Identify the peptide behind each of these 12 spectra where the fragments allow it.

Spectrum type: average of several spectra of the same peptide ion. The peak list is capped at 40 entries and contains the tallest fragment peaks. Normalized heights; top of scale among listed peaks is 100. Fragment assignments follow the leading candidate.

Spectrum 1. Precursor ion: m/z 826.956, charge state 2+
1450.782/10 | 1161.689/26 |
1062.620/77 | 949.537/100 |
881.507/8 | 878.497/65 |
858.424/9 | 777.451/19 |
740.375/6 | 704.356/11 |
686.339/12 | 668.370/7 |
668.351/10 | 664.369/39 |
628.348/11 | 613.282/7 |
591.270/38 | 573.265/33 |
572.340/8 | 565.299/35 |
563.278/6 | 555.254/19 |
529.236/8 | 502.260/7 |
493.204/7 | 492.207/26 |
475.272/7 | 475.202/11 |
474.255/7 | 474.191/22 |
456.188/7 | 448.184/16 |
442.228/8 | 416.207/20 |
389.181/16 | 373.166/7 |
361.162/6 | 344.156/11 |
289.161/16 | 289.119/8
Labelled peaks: y2 at 289.16 | y4 at 565.30 | y5 at 664.37 | y6 at 777.45 | y7 at 878.50 | y8 at 949.54 | y8²⁺ at 475.27 | y9 at 1062.62 | y10 at 1161.69 | y13 at 1450.78 | b4 at 361.16 | b5 at 492.21 | b6 at 591.27 | b7 at 704.36 | y10-H2O²⁺ at 572.34 | b5-H2O at 474.19 | b6-H2O at 573.27 | b7-H2O at 686.34 | b9-H2O at 858.42 | a6 at 563.28 | int. TGMV at 389.18 | b5-H2O 13C at 475.20 | b5 13C at 493.20
Suggested sequence: TTTGMVIATLVYLNR (confidence 99%)

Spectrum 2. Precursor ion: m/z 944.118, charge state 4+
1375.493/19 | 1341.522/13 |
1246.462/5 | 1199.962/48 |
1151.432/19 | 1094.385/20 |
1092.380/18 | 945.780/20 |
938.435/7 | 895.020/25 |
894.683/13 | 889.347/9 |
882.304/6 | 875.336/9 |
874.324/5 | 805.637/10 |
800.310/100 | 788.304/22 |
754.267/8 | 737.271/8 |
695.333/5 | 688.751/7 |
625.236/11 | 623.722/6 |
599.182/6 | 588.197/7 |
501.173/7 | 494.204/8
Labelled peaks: y19²⁺ at 1151.43 | y20²⁺ at 1199.96 | y20³⁺ at 800.31 | y23²⁺ at 1341.52 | y23³⁺ at 894.68 | b4 at 494.20 | b5 at 625.24 | b6 at 788.30 | b7 at 875.34 | b9 at 1092.38 | b11 at 1246.46 | b12 at 1375.49 | y18-NH3²⁺ at 1094.39 | y23³⁺ 13C at 895.02
Suggested sequence: YC(+57.02)GIMYSGC(+57.02)PGEPPC(+57.02)DALDAC(+57.02)C(+57.02)MHHDNC(+57.02)VQAK (confidence 90%)

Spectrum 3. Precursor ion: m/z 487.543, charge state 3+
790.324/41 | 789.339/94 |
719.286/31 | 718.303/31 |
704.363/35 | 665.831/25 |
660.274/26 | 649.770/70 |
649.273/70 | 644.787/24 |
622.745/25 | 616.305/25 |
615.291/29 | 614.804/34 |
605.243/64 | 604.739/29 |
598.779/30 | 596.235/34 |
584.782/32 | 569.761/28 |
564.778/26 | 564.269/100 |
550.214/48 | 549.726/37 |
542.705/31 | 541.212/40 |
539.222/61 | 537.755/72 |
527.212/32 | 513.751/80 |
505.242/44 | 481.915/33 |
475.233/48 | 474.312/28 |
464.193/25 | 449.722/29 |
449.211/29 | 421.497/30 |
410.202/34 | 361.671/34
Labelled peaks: y6 at 719.29 | y7 at 790.32 | y8²⁺ at 464.19 | y10²⁺ at 549.73 | y12²⁺ at 649.27 | y10-NH3²⁺ at 541.21 | y11-NH3²⁺ at 605.24 | y12²⁺ 13C at 649.77
Suggested sequence: YAQNGHADQ(+0.98)ANDR (confidence 50%); or YAQN(+0.98)GHADQANDR (confidence 45%)

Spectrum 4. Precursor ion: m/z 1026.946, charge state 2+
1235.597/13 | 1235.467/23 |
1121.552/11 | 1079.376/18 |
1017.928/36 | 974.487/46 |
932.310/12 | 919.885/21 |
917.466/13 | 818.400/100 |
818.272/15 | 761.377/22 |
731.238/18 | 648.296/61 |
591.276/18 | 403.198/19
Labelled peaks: y5 at 403.20 | y7 at 591.28 | y8 at 648.30 | y9 at 761.38 | y10 at 818.40 | y11 at 917.47 | y12 at 974.49 | y13 at 1121.55 | y15 at 1235.60 | y21²⁺ at 919.89 | b7 at 731.24 | b8 at 818.27 | b10 at 932.31 | b11 at 1079.38 | b13 at 1235.47 | prec-H2O²⁺ at 1017.93
Suggested sequence: VDNGDDDSGGFGVGLGSTGGGGR (confidence 99%)

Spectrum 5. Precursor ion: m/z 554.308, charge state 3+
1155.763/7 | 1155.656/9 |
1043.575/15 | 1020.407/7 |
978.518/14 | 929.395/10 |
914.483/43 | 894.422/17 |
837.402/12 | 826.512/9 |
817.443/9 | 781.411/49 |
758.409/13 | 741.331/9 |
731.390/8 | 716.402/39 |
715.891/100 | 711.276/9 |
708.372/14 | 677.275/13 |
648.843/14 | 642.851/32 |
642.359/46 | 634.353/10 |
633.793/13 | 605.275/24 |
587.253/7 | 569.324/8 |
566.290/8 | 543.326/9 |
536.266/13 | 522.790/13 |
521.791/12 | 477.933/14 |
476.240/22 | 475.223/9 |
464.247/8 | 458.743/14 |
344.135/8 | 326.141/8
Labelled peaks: y4 at 476.24 | y5 at 605.28 | y8 at 914.48 | y9²⁺ at 521.79 | y10 at 1155.66 | y11²⁺ at 642.36 | y12²⁺ at 715.89 | y13²⁺ at 781.41 | y10-H2O²⁺ at 569.32 | b11-H2O²⁺ at 648.84 | y11²⁺ 13C at 642.85 | y12²⁺ 13C at 716.40
Suggested sequence: VMFQIKPVLEEATR (confidence 99%)
From protein: Anthranilate O-methyltransferase 3 (AAMT3, D9J100); Position in protein: 30-43; Organism: Zea mays

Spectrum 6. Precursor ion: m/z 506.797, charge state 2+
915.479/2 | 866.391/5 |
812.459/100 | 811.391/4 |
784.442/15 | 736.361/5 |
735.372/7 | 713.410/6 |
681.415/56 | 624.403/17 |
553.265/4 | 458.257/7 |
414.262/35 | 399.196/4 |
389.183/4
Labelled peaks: y4 at 414.26 | y6 at 624.40 | y7 at 681.42 | y8 at 812.46 | b4 at 389.18 | int. MGPI at 399.20
Suggested sequence: TVMGPIPAVK (confidence 90%)

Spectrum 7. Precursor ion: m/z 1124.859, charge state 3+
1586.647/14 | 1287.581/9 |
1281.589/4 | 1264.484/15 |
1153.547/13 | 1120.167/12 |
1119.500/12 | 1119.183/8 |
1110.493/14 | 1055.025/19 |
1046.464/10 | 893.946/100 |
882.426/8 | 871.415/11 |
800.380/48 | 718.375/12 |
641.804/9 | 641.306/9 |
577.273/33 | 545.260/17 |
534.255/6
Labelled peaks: y5 at 545.26 | y8 at 800.38 | y9 at 871.42 | y12 at 1153.55 | y12²⁺ at 577.27 | y13 at 1281.59 | y13²⁺ at 641.31 | y18²⁺ at 893.95 | y21²⁺ at 1055.03 | b12 at 1264.48 | b15 at 1586.65 | y13²⁺ 13C at 641.80
Suggested sequence: VSSSPDFADDQDPPQPPPTLQPQGAPSAPSDAR (confidence 60%)

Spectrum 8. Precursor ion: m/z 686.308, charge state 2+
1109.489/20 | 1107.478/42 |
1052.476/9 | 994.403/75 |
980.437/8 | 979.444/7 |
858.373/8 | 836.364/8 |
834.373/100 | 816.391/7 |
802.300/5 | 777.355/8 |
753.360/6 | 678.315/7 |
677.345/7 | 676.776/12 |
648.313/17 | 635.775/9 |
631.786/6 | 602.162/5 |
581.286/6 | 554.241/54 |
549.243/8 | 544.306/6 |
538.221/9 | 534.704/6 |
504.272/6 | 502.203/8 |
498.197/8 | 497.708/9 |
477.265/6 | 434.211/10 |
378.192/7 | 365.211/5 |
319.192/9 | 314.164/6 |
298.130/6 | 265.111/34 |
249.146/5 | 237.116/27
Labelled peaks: y3 at 319.19 | y4 at 434.21 | y5 at 549.24 | y6 at 648.31 | y7 at 777.36 | y8 at 834.37 | y9 at 994.40 | y9²⁺ at 497.71 | y10 at 1107.48 | y10²⁺ at 554.24 | y11²⁺ at 635.78 | b2 at 265.11 | b3 at 378.19 | b4 at 538.22 | a2 at 237.12
Suggested sequence: TYLC(+57.02)GEVDDATK (confidence 99%)

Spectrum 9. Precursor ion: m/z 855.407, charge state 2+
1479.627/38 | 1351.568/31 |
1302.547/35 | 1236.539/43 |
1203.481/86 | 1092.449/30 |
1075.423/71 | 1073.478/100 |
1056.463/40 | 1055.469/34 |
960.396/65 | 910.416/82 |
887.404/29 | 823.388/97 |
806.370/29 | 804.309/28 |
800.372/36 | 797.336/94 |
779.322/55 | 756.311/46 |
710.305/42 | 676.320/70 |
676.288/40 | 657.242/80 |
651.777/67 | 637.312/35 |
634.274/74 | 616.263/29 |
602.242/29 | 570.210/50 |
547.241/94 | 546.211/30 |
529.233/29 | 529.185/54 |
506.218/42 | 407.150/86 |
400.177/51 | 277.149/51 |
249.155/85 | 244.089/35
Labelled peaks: y5 at 637.31 | y6 at 800.37 | y7 at 887.40 | b2 at 277.15 | b6 at 676.32 | b7 at 823.39 | b8 at 910.42 | b9 at 1073.48 | b10 at 1236.54 | b11 at 1351.57 | b12 at 1479.63 | b9-H2O at 1055.47 | b9-NH3 at 1056.46 | a2 at 249.16 | int. PSNT at 400.18 | int. YDQ at 407.15 | int. YDQV at 506.22 | int. SYYD at 529.19 | int. PSNTF at 547.24 | int. YYDQ at 570.21 | int. PSNTFS at 634.27
Suggested sequence: YIPSNTFSYYDQVL (confidence 99%)

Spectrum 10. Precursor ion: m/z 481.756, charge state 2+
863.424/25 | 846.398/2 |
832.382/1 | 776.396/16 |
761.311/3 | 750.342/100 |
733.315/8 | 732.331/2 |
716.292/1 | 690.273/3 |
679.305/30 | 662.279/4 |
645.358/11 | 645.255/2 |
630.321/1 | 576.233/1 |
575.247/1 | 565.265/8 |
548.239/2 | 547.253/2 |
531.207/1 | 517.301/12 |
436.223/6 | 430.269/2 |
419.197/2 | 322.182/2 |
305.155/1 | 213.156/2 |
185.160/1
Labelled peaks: y2 at 322.18 | y3 at 436.22 | y4 at 565.27 | y5 at 679.31 | y6 at 750.34 | y7 at 863.42 | b2 at 213.16 | y2-NH3 at 305.16 | y3-NH3 at 419.20 | y4-H2O at 547.25 | y4-NH3 at 548.24 | y5-NH3 at 662.28 | y6-H2O at 732.33 | y6-NH3 at 733.32 | y7-NH3 at 846.40 | a2 at 185.16
Suggested sequence: VLANENFR (confidence 99%)

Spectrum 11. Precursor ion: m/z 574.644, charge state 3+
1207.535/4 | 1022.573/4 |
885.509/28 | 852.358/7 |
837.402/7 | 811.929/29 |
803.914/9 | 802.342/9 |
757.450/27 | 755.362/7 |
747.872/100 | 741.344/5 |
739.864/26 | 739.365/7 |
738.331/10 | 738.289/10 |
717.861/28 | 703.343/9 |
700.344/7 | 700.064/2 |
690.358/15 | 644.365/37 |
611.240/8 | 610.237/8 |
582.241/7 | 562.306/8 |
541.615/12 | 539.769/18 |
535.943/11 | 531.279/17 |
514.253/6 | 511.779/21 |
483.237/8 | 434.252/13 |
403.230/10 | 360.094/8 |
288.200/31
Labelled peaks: y2 at 288.20 | y3 at 403.23 | y4 at 531.28 | y5 at 644.37 | y6 at 757.45 | y7 at 885.51 | y8 at 1022.57 | y8²⁺ at 511.78 | y11²⁺ at 690.36 | y12²⁺ at 747.87 | y13²⁺ at 811.93 | y13³⁺ at 541.62 | b6 at 700.34 | b7 at 837.40 | b8²⁺ at 483.24 | b9²⁺ at 539.77 | b12²⁺ at 717.86 | y4-NH3 at 514.25 | y7-H2O²⁺ at 434.25 | y12-NH3²⁺ at 739.37
Suggested sequence: VKDDELHQLLQDIR (confidence 99%)

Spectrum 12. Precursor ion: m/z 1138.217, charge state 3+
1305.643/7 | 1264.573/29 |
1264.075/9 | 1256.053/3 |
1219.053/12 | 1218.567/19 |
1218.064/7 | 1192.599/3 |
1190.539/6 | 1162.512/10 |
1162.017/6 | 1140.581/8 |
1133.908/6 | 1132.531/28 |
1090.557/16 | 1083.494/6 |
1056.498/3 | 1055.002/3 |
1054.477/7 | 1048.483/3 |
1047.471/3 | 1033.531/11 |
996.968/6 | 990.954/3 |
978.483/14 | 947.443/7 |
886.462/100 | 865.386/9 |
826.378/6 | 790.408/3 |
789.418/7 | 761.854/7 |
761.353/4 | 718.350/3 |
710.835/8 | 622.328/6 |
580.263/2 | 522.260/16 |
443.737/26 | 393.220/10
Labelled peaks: y3 at 393.22 | y4 at 522.26 | y7 at 789.42 | y8 at 886.46 | y8²⁺ at 443.74 | y9 at 1033.53 | y10 at 1090.56 | y13 at 1305.64 | y14²⁺ at 710.84 | y15²⁺ at 761.35 | y20²⁺ at 1047.47 | y23²⁺ at 1218.06 | b5 at 580.26 | b8 at 865.39 | b9 at 978.48 | b18²⁺ at 996.97 | b19²⁺ at 1054.48 | b22²⁺ at 1162.02 | b23²⁺ at 1190.54 | b24²⁺ at 1264.08 | prec-NH3³⁺ at 1132.53 | y7 13C at 790.41 | b22²⁺ 13C at 1162.51 | y23²⁺ 13C at 1218.57 | y23²⁺ 13C2 at 1219.05
Suggested sequence: VDHLDVADLPMLNTDLETN(+0.98)GGTGFPPAVEAFR (confidence 85%)

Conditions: Origin (species): Zea mays. Acquired with CID fragmentation.